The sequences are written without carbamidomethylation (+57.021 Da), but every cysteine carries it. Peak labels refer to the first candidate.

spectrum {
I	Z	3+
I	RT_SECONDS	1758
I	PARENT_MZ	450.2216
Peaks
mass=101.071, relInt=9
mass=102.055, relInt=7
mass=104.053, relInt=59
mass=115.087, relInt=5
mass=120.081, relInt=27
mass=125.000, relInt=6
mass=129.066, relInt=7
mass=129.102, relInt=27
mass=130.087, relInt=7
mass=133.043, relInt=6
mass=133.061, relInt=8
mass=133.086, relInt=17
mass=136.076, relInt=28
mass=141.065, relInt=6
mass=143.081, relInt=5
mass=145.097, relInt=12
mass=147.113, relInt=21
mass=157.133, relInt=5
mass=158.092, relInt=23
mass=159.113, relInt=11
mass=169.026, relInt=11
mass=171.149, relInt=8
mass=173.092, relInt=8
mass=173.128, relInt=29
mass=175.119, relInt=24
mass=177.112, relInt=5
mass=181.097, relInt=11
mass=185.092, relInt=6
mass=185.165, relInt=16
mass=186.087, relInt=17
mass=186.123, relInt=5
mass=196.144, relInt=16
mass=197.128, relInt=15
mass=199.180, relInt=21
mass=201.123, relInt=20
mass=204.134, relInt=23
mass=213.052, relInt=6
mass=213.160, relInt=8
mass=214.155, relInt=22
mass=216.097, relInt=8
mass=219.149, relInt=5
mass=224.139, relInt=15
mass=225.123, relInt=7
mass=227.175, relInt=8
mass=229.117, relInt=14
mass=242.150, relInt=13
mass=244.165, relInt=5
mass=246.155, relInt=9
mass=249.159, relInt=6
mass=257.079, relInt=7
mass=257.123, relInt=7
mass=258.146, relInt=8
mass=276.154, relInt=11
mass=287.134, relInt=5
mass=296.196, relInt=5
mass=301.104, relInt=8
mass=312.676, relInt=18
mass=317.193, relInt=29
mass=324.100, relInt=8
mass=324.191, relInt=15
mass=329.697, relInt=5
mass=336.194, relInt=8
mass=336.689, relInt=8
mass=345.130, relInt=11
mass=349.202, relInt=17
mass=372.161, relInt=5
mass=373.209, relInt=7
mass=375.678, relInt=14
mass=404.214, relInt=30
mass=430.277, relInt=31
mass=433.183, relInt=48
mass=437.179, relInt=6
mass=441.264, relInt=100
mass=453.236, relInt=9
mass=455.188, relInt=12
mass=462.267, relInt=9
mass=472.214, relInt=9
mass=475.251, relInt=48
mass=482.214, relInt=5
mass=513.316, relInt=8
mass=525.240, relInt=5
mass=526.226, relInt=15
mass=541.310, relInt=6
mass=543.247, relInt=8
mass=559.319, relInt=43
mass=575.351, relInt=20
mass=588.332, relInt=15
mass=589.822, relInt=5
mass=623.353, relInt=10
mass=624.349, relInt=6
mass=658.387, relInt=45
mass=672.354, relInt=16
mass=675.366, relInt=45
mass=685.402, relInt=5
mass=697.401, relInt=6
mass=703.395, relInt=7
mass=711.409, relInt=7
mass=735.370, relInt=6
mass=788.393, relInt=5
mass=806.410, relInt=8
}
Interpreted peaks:
y1	147.113
y2	276.154
y4	404.214
y5	475.251
y6	588.332
y7	675.366
y8	806.410
b2	186.087
b3	257.123
b6	472.214
b7	543.247
y1-18	129.102
y1-17	130.087
y2-18	258.146
y8-18	788.393
b6-17	455.188
b7-18	525.240
b7-17	526.226
a2	158.092
ASG internal	216.097
LAG internal	242.150
AASG internal	287.134
immonium E	102.055
immonium M	104.053
Ranked matches:
- NAASGAAMSLAGAEK (confidence 0.99)
Formula: C54H93N17O21S | Monoisotopic mass: 1347.6453 Da | Error: -1.7 ppm | Share of listed intensity explained: 29% | Bond coverage: 10 of 14 | From protein: Amino acid transporter heavy chain SLC3A2 (SLC3A2, P08195) | Protein positions: 126-140 | Taxon: Homo sapiens | Neutral mass: 1347.643 Da | Order taken from the database: N1-A2, S4-A6, G12-A13

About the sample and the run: Organism of origin: Homo sapiens. Recorded for this sample: strain: HEK293T; material: TRIM72-bound microvesicle fraction (size exclusion chromatography); genotype: overexpression of 2xStrep-tagged human TRIM72; time: 48 h after transfection; extract: streptactin affinity purification and size exclusion fraction, FASP digest. enzyme=trypsin. These are HCD spectra acquired on Q Exactive.